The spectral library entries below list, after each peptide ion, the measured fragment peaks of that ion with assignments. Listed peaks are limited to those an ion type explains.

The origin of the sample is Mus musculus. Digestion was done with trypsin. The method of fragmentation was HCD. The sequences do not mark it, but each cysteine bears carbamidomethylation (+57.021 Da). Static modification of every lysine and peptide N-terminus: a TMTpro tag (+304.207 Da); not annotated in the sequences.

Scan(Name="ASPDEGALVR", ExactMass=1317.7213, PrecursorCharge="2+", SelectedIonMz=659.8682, ms2=[(644.371,100,"y6"),(675.363,47,"b4"),(175.119,46,"y1"),(515.329,37,"y5"),(943.482,29,"y9"),(932.463,23,"b7"),(305.213,23,"tag ion"),(376.251,20,"b1"),(463.283,18,"b2"),(856.453,17,"y8"),(650.863,17,"precursor-H2O²⁺"),(1045.544,15,"b8"),(804.407,12,"b5"),(861.425,12,"b6"),(158.092,8,"y1-NH3"),(257.161,6,"y2-NH3"),(274.188,5,"y2"),(342.131,5,"internal-PDE"),(348.257,4,"a1"),(470.190,4,"internal-PDEGA"),(370.245,4,"y3-NH3")])
Match confidence: 0.99

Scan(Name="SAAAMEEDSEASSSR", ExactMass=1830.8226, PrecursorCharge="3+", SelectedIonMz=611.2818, ms2=[(605.357,100,"b4"),(534.320,40,"b3"),(736.398,37,"b5"),(838.353,32,"y8"),(507.252,30,"y5"),(723.326,28,"y7"),(967.395,24,"y9"),(436.215,19,"y4"),(1096.437,16,"y10"),(865.440,15,"b6"),(636.294,13,"y6"),(463.284,11,"b2"),(261.090,10,"internal-ME"),(349.183,9,"y3"),(241.082,8,"internal-EE-H2O"),(1078.427,7,"y10-H2O"),(949.385,7,"y9-H2O"),(175.119,7,"y1"),(259.092,6,"internal-EE"),(199.071,5,"internal-SE-H2O"),(392.246,5,"b1"),(820.342,5,"y8-H2O"),(577.362,5,"a4"),(217.082,4,"internal-SE"),(262.151,4,"y2"),(314.098,4,"internal-EDS-H2O"),(994.483,4,"b7"),(356.108,3,"internal-EED-H2O"),(708.402,3,"a5"),(506.327,3,"a3"),(233.095,3,"internal-ME-CO"),(175.090,3,"internal-AM-CO"),(705.315,3,"y7-H2O"),(1109.510,3,"b8"),(374.119,3,"internal-EED"),(158.092,3,"y1-NH3"),(618.283,3,"y6-H2O"),(227.066,3,"internal-ED-H2O"),(245.124,2,"y2-NH3"),(1227.477,2,"y11"),(203.066,2,"internal-DS"),(231.097,2,"internal-EE-CO"),(203.085,2,"internal-AM"),(390.132,2,"internal-MEE"),(175.071,2,"internal-SS"),(332.156,2,"y3-NH3"),(837.445,2,"a6"),(419.189,2,"y4-NH3"),(332.108,1,"internal-EDS"),(505.158,1,"internal-MEED"),(418.205,1,"y4-H2O"),(288.119,1,"internal-SEA"),(489.241,1,"y5-H2O"),(435.289,1,"a2"),(189.087,1,"internal-SE-CO"),(245.077,1,"internal-ED"),(270.108,1,"internal-SEA-H2O")])
Match confidence: 0.99

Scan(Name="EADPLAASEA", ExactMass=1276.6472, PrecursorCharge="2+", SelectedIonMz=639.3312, ms2=[(620.319,100,"b3"),(830.457,41,"b5"),(717.373,33,"b4"),(901.494,28,"b6"),(201.087,20,"y2-H2O"),(217.082,19,"internal-SE"),(972.531,16,"b7"),(189.087,10,"internal-SE-CO"),(212.103,7,"internal-AAS-H2O"),(802.463,7,"a5"),(199.071,6,"internal-SE-H2O"),(602.310,6,"b3-H2O"),(306.129,6,"y3"),(505.294,5,"b2"),(1041.553,5,"b8-H2O"),(434.257,5,"b1"),(288.119,5,"y3-H2O"),(282.181,5,"internal-PLA"),(183.149,4,"internal-PL-CO"),(1059.563,4,"b8"),(219.097,3,"y2"),(359.156,3,"y4-H2O"),(873.500,3,"a6"),(141.066,3,"internal-AS-H2O"),(211.144,2,"internal-PL"),(159.076,2,"internal-AS"),(230.113,2,"internal-AAS"),(143.081,2,"internal-AA"),(377.166,2,"y4"),(812.446,1,"b5-H2O"),(944.537,1,"a7"),(353.218,1,"internal-PLAA"),(430.193,1,"y5-H2O")])
Match confidence: 0.99

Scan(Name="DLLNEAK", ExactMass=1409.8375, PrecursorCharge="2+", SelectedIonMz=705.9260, ms2=[(420.241,100,"b1"),(889.495,86,"b5"),(451.320,81,"y1"),(646.409,75,"b3"),(765.442,74,"y4"),(522.357,63,"y2"),(991.610,61,"y6"),(533.325,60,"b2"),(760.451,55,"b4"),(960.531,53,"b6"),(878.527,47,"y5"),(697.412,36,"precursor-NH3²⁺"),(305.215,34,"tag ion"),(651.399,31,"y3"),(696.921,20,"precursor-H2O²⁺"),(861.500,12,"y5-NH3"),(505.331,12,"a2"),(618.414,9,"a3"),(747.431,6,"y4-H2O"),(748.414,5,"y4-NH3"),(932.541,4,"a6")])
Match confidence: 0.99

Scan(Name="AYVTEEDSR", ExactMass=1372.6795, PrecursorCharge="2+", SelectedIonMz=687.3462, ms2=[(262.151,100,"y2"),(1112.541,47,"b7"),(638.383,14,"b3"),(376.251,13,"b1"),(539.315,12,"b2"),(998.441,11,"y8"),(175.119,9,"y1"),(868.473,9,"b5"),(506.220,7,"y4"),(997.515,7,"b6"),(377.178,6,"y3"),(158.092,6,"y1-NH3"),(739.430,6,"b4"),(678.341,5,"precursor-H2O²⁺"),(245.124,5,"y2-NH3"),(736.310,5,"y6"),(835.378,4,"y7"),(305.214,3,"tag ion"),(348.257,3,"a1"),(850.463,2,"b5-H2O"),(721.418,2,"b4-H2O"),(511.320,2,"a2"),(610.386,2,"a3"),(244.140,2,"y2-H2O"),(635.264,1,"y5"),(136.075,1,"imm Y"),(231.097,1,"internal-TE"),(840.477,1,"a5"),(203.102,1,"internal-TE-CO"),(1094.532,1,"b7-H2O"),(719.282,1,"y6-NH3"),(360.151,1,"y3-NH3"),(489.195,1,"y4-NH3"),(969.518,1,"a6")])
Match confidence: 0.99